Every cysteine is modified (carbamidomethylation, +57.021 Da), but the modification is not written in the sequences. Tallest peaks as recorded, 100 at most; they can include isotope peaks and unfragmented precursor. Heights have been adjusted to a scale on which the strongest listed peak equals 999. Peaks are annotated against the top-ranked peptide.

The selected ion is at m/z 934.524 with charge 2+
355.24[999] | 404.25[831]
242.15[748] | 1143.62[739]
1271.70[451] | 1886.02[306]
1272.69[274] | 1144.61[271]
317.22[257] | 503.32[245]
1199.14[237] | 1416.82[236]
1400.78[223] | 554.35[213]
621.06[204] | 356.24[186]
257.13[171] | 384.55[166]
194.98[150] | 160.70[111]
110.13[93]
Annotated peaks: 317.22 [y3+ +GLK]; 404.25 [y4+ +S]; 503.32 [y5+ +V]; 1143.62 [y10+]; 1271.70 [y11+ +Q]; 242.15 [b2+ +QL]; 355.24 [b3+ +L]; 257.13 [internal QQ]; 356.24 [b3+ 13C]; 1272.69 [y11+ 13C]
Top candidate: QLLLQQQQQQQVSGLK via the M+1 peak
Conf.: 45%
Alternatives: QLLLQ(deam)QQQQQQVSGLK - 15%; QLLLQQQ(deam)QQQQVSGLK - 5%
Neutral mass: 1867.033 Da (M+1 peak)

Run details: The sample analysed here came from Homo sapiens. Enzyme: trypsin. Fragmentation was carried out by HCD.